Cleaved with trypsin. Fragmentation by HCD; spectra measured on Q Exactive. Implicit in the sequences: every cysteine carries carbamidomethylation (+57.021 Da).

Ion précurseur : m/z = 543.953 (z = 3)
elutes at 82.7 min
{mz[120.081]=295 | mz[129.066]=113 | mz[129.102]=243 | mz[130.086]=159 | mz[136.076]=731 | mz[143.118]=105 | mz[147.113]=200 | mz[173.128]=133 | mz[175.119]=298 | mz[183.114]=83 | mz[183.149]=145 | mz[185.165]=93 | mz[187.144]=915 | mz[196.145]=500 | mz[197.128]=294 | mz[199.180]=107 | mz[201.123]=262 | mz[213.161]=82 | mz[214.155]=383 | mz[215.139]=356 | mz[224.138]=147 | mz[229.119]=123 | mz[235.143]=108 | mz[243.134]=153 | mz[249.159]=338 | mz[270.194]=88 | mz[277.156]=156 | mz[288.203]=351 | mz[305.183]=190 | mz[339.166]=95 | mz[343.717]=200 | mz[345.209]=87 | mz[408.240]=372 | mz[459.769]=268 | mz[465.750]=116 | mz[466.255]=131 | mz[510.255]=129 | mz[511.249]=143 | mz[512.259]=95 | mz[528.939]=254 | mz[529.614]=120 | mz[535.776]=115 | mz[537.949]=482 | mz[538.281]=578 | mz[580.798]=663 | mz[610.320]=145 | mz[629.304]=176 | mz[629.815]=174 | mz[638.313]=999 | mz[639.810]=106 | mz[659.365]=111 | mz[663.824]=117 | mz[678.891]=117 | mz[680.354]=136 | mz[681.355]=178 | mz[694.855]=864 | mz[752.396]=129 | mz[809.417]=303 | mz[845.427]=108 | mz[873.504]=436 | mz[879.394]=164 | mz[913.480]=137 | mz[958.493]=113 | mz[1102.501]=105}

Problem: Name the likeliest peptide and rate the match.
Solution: QILDTEDELRELR
Reliability: near certain
Other possibilities: none

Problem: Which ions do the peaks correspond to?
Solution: y_1+ at 175.119, y_2+ at 288.203, y_5++ at 343.717, y_6++ at 408.240, y_7++ at 465.750, y_9++ at 580.798, y_10++ at 638.313, y_11++ at 694.855, y_2-H2O+ at 270.194, y_7-NH3+ at 913.480, y_10-H2O++ at 629.304, b_2-H2O+ at 224.138, a_2+ at 214.155, precursor-H2O+++ at 537.949, precursor-NH3+++ at 538.281, y_7++ 13C at 466.255

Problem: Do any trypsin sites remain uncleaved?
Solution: Uncut after R10; total 1.

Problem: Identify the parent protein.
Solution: Dual specificity calcium/calmodulin-dependent 3',5'-cyclic nucleotide phosphodiesterase 1B (Pde1b, Q01065), residues 76 to 88.

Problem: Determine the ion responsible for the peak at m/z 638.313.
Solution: m/z 638.313 corresponds to y_10++, i.e. the last 10 residues (DTEDELRELR), charge 2+.